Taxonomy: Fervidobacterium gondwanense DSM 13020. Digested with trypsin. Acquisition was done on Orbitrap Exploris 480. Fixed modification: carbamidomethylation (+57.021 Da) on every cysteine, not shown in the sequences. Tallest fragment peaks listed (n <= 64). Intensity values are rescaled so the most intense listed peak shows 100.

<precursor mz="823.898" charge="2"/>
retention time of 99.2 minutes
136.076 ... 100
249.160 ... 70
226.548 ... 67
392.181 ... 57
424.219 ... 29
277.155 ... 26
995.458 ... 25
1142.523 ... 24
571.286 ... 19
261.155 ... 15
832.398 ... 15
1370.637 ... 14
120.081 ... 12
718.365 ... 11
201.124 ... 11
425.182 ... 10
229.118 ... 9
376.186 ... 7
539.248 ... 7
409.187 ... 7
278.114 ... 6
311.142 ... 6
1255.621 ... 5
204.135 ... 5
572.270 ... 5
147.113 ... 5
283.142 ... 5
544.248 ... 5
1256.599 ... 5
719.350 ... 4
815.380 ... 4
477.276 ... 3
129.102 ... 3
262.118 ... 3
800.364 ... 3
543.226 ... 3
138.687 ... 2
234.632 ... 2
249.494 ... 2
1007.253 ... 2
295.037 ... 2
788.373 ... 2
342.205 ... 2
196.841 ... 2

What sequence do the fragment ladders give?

Since the precursor at m/z 823.898 has charge 2+, its neutral mass is 1645.781 Da.

Take water plus a proton (19.018) as the start and read the y series from the C-terminus:
y1 147.113: +128.095 = K
y2 204.135: +57.022 = G
y3 261.155: +57.020 = G
y4 424.219: +163.064 = Y
y5 571.286: +147.067 = F
y6 718.365: +147.079 = F
y7 832.398: +114.033 = N
y8 995.458: +163.060 = Y
y9 1142.523: +147.065 = F
y10 1255.621: +113.098 = L/I
y11 1370.637: +115.016 = D
From the final y ion to the whole peptide (MH+): 276.15 = tentatively L/I + Y, order unknown

b series, reading in from the N-terminus, initial value a proton (1.007):
b2 277.155: +276.148 = tentatively L/I + Y, order unknown
b3 392.181: +115.026 = D

Sequence with mass gaps: (276.148 Da)DLFYNFFYGGK. Any L could be I.

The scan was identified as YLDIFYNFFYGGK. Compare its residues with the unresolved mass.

The gap of 276.148 is YL, calculated 276.147.
The peptide's calculated mass is 1645.782 Da.

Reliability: 0.99
Peaks accounted for:
ion	m/z
imm F	120.081
y1-H2O	129.102
imm Y	136.076
y1	147.113
internal LD-CO	201.124
y2	204.135
internal LD	229.118
a2	249.160
y3	261.155
internal NF	262.118
b2	277.155
internal YN	278.114
internal FY-CO	283.142
internal FY	311.142
internal LDI	342.205
internal DIF	376.186
b3	392.181
internal NFF	409.187
y4	424.219
internal FYN	425.182
internal DIFY	539.248
y5	571.286
y6	718.365
parent-NH3++	815.380
y7	832.398
y8	995.458
y9	1142.523
y10	1255.621
y11	1370.637